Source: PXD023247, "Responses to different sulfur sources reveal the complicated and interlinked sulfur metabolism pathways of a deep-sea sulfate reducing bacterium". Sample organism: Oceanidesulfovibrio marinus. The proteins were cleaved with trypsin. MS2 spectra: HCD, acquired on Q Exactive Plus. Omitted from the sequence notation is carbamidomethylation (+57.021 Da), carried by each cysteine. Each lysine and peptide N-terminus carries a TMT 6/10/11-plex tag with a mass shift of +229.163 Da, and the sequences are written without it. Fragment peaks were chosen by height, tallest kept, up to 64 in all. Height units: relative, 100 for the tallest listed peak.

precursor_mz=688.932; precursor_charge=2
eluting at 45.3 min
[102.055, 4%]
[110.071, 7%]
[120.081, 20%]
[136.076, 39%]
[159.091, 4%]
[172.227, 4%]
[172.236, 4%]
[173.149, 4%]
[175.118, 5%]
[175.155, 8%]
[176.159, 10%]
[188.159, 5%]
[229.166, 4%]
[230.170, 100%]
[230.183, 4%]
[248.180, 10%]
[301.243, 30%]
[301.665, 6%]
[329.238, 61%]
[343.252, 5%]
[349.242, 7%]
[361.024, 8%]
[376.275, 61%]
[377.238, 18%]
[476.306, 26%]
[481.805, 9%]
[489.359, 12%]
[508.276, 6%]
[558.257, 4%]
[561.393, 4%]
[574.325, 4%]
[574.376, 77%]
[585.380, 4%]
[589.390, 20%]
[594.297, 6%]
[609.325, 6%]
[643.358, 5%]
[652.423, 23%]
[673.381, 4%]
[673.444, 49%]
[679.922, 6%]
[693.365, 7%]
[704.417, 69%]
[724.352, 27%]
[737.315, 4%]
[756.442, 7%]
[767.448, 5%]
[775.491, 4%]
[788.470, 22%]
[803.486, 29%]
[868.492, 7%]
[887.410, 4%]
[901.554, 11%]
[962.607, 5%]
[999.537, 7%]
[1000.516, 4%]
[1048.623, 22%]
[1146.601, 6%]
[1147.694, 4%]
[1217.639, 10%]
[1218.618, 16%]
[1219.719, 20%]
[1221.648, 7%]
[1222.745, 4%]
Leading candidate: VFIDVPTK
Probability correct: 99%
Modified residues: only the fixed ones; Monoisotopic mass: 1375.8481 Da; Bond coverage: 6 of 7; Protein match: Uncharacterized protein (E8L03_18210, A0ABX6NL32); Location: 47-54
Peak labels: imm. F = 120.081 | cleaved tag = 230.170 | a1 = 301.243 | b1 = 329.238 | y1 = 376.275 | b2 = 476.306 | a3 = 561.393 | y3 = 574.376 | b3 = 589.390 | y4 = 673.444 | parent-H2O^2 = 679.922 | b4 = 704.417 | a5 = 775.491 | y5 = 788.470 | b5 = 803.486 | y6 = 901.554 | y7 = 1048.623
Apparently also in the isolation window: FMTDYLK/2 at m/z 688.39, with y2 = 489.359 | b2 = 508.276 | b3 = 609.325 | y3 = 652.423 | b4 = 724.352 | y4 = 767.448 | y5 = 868.492 | b5 = 887.410 | y6 = 999.537